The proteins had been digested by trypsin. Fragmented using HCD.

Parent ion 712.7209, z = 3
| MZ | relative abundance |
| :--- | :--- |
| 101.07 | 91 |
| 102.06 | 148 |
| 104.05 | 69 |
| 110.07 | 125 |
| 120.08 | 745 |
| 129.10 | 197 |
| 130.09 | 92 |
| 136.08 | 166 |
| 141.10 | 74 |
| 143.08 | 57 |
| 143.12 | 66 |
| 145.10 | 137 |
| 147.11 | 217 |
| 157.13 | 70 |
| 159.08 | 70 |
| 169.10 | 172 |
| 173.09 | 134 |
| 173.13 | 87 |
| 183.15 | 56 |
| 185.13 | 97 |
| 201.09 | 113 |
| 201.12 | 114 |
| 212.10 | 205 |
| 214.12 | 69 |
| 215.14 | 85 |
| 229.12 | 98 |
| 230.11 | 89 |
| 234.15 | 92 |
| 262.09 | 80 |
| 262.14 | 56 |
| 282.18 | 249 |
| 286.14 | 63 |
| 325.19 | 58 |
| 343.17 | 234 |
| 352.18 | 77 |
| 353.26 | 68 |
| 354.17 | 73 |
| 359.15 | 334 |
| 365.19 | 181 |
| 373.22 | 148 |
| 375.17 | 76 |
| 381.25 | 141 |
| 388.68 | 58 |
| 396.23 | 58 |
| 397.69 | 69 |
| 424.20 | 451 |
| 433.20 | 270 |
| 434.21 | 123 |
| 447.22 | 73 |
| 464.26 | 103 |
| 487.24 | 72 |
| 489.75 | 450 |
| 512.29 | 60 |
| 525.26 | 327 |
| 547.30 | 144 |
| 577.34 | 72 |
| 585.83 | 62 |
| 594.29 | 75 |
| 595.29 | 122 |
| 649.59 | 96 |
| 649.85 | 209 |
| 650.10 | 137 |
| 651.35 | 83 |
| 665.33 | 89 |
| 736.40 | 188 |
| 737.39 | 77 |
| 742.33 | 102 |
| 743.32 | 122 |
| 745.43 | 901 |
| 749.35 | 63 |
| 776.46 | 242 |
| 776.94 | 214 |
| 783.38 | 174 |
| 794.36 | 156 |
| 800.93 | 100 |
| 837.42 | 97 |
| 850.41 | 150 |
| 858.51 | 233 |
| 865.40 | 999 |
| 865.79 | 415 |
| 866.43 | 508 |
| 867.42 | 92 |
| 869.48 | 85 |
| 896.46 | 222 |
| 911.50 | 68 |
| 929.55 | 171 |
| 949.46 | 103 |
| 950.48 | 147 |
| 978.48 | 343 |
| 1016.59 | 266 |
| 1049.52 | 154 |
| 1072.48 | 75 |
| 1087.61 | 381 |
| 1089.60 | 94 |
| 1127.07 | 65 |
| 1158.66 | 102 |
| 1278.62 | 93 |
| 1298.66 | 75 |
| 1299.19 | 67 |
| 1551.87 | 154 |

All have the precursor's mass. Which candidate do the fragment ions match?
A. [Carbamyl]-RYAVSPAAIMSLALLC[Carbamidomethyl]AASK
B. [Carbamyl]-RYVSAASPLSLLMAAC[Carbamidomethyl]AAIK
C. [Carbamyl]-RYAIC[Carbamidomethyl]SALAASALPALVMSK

The answer is C. The counts of b and y ions that match are 3 for A, 1 for B and 23 for C.

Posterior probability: 0.99
Fragment matches: 104.05 -> immonium M; 129.10 -> y1-H2O; 130.09 -> y1-NH3; 136.08 -> immonium Y; 141.10 -> internal-PA-CO; 143.08 -> internal-AA; 147.11 -> y1; 157.13 -> internal-AI-CO; 159.08 -> internal-SA; 169.10 -> internal-PA; 185.13 -> internal-AI; 212.10 -> internal-AAS-H2O; 230.11 -> internal-AAS; 234.15 -> y2; 282.18 -> internal-ALP; 354.17 -> b5²⁺; 365.19 -> y3; 373.22 -> y7²⁺; 381.25 -> internal-PALV; 388.68 -> b6-H2O²⁺; 397.69 -> b6²⁺; 424.20 -> b7-H2O²⁺; 433.20 -> b7²⁺; 434.21 -> b3; 464.26 -> y4; 489.75 -> b8²⁺; 512.29 -> internal-PALVM; 525.26 -> b9²⁺; 547.30 -> b4; 577.34 -> y5; 595.29 -> b11-H2O²⁺; 745.43 -> y7; 794.36 -> b6; 858.51 -> y8; 865.40 -> b7; 929.55 -> y9; 978.48 -> b8; 1016.59 -> y10; 1049.52 -> b9; 1158.66 -> y12; 1278.62 -> b12